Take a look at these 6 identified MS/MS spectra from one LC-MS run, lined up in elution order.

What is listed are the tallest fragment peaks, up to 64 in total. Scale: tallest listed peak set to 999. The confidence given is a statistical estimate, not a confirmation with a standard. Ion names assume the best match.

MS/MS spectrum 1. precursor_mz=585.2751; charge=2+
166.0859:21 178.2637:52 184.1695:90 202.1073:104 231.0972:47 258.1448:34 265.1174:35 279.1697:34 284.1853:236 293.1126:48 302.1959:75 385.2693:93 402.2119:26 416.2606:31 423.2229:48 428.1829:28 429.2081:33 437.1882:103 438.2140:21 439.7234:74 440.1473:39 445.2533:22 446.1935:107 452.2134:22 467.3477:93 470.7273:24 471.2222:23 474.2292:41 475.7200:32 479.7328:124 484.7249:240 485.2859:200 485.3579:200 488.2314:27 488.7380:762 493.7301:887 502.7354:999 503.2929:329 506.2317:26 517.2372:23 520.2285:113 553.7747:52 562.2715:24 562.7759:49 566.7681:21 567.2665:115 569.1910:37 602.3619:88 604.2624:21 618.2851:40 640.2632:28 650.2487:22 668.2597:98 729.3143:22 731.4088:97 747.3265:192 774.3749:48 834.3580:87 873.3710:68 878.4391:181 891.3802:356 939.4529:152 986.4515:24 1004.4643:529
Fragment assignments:
166.0859,y(1)
231.0972,b(2)
258.1448,internal SGI
279.1697,y(2)
423.2229,y(4)
437.1882,b(9)-H2O^2+
446.1935,b(9)^2+
474.2292,b(4)
493.7301,b(10)-H2O^2+
502.7354,b(10)^2+
618.2851,b(6)
729.3143,b(7)-H2O
747.3265,b(7)
834.3580,b(8)
873.3710,b(9)-H2O
891.3802,b(9)
939.4529,y(9)
986.4515,b(10)-H2O
1004.4643,b(10)
Candidates, best first:
#1 TESRGSESGIF: 0.99
Probable second peptide in the scan: YEM(+15.99)EVSQRL (2+, m/z 585.78): b(2) 293.1126, y(3) 416.2606, b(3) 440.1473, y(4) 503.2929, b(4) 569.1910, y(5) 602.3619, b(5) 668.2597, y(6) 731.4088, y(7) 878.4391

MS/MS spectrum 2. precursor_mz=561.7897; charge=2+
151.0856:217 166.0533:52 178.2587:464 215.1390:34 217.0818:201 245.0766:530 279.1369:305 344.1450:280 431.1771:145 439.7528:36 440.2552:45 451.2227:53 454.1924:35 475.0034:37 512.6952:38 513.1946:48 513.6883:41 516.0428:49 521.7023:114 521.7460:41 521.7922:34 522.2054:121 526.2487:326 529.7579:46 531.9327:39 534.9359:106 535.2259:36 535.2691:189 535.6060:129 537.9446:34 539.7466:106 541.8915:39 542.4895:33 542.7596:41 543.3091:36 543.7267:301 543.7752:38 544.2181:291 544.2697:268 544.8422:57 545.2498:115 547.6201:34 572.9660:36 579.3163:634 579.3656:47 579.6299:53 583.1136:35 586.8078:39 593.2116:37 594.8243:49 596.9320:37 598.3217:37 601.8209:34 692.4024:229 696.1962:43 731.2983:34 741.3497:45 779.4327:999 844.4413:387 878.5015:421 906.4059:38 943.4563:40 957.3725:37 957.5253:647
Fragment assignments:
166.0533,y(1)
215.1390,y(2)-CH4SO
217.0818,a(2)
245.0766,b(2)
279.1369,y(2)
344.1450,b(3)
431.1771,b(4)
439.7528,y(8)^2+
451.2227,y(4)
526.2487,b(5)-H2O
579.3163,y(5)
692.4024,y(6)
779.4327,y(7)
844.4413,b(8)
878.5015,y(8)
957.5253,b(9)
Candidates, best first:
#1 DEVSLKTAIM(+15.99): 0.99

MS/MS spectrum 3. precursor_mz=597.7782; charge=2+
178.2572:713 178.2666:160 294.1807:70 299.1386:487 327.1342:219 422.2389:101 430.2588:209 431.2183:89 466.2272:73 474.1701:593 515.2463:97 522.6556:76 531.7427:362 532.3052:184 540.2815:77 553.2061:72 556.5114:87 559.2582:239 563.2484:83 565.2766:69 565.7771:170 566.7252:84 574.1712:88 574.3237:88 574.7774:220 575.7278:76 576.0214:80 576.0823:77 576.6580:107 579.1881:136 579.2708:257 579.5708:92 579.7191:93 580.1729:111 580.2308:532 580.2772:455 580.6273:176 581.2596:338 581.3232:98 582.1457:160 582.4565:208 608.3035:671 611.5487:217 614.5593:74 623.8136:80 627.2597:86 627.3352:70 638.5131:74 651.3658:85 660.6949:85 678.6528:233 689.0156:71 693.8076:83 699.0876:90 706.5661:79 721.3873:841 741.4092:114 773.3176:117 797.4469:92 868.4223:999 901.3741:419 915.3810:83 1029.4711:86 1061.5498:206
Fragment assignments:
294.1807,y(2)
299.1386,a(2)
327.1342,b(2)
422.2389,y(3)
474.1701,b(3)
565.7771,prec-CH4SO^2+
580.2772,b(5)-CH4SO
608.3035,y(5)
721.3873,y(6)
773.3176,b(6)
868.4223,y(7)
901.3741,b(7)
1029.4711,b(8)
Candidates, best first:
#1 YYM(+15.99)IGEQKF: 0.99

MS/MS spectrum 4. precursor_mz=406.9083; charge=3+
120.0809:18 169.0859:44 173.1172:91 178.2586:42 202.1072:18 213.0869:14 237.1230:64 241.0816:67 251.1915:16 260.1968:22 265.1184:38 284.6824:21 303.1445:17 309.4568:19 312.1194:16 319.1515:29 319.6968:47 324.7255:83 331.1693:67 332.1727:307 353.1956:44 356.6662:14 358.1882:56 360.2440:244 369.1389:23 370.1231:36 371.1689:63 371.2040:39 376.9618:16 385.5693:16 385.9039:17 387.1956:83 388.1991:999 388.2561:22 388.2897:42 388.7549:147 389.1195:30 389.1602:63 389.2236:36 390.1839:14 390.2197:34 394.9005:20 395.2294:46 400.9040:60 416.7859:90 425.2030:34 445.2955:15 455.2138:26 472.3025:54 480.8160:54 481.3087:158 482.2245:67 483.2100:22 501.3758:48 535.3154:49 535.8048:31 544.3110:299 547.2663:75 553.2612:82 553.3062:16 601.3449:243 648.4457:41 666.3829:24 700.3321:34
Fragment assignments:
120.0809,immonium F
241.0816,b(2)-NH3
251.1915,y(4)^2+
260.1968,y(2)
324.7255,y(5)^2+
360.2440,y(6)^2+
369.1389,b(3)-H2O
370.1231,b(3)-NH3
388.2897,y(3)
400.9040,prec-H2O^3+
416.7859,y(7)^2+
472.3025,y(8)-H2O^2+
481.3087,y(8)^2+
482.2245,b(4)-H2O
483.2100,b(4)-NH3
501.3758,y(4)
544.3110,b(9)^2+
553.2612,b(5)-H2O
648.4457,y(5)
700.3321,b(6)-H2O
Candidates, best first:
#1 QEEIAFLKKL: 0.99

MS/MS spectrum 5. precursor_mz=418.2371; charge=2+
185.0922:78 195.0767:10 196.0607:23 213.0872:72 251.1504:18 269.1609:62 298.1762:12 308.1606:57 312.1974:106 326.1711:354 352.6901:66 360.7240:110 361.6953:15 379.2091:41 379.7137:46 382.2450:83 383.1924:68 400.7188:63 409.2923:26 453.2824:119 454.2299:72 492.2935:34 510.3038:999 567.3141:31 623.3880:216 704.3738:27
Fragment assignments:
185.0922,a(2)
195.0767,b(2)-H2O
213.0872,b(2)
251.1504,y(2)-H2O
269.1609,y(2)
298.1762,a(3)
308.1606,b(3)-H2O
312.1974,y(6)^2+
326.1711,b(3)
352.6901,b(7)^2+
360.7240,y(7)^2+
379.2091,internal GAIH
382.2450,y(3)
383.1924,b(4)
453.2824,y(4)
454.2299,b(5)
510.3038,y(5)
567.3141,b(6)
623.3880,y(6)
704.3738,b(7)
Candidates, best first:
#1 DPLGAIHL: 0.99

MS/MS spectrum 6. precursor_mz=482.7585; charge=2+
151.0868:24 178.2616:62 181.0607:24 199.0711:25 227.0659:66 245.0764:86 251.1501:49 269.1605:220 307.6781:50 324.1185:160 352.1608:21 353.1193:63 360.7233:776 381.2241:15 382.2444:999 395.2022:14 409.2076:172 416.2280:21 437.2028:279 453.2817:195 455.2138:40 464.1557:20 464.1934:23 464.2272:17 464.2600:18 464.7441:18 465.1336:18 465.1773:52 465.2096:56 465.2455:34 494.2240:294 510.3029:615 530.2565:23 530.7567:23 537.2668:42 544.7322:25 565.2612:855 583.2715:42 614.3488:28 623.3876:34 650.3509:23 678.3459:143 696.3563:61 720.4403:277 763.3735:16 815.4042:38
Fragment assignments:
227.0659,b(2)-H2O
245.0764,b(2)
251.1501,y(2)-H2O
269.1605,y(2)
324.1185,b(3)-H2O
360.7233,y(7)^2+
382.2444,y(3)
437.2028,b(4)-H2O
453.2817,y(4)
455.2138,b(4)
494.2240,b(5)-H2O
510.3029,y(5)
565.2612,b(6)-H2O
583.2715,b(6)
623.3876,y(6)
678.3459,b(7)-H2O
696.3563,b(7)
720.4403,y(7)
815.4042,b(8)-H2O
Candidates, best first:
#1 EDPLGAIHL: 0.99

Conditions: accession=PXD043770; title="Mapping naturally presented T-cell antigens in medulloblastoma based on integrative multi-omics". Derived from Homo sapiens. Experimental condition: material: brain tumor tissue; clinical group: medulloblastoma; extract: HLA class I immunoprecipitation (W6/32). Protease treatment was omitted before the peptides were measured. The fragmentation method was CID, and the measurements were made on Orbitrap Fusion Lumos.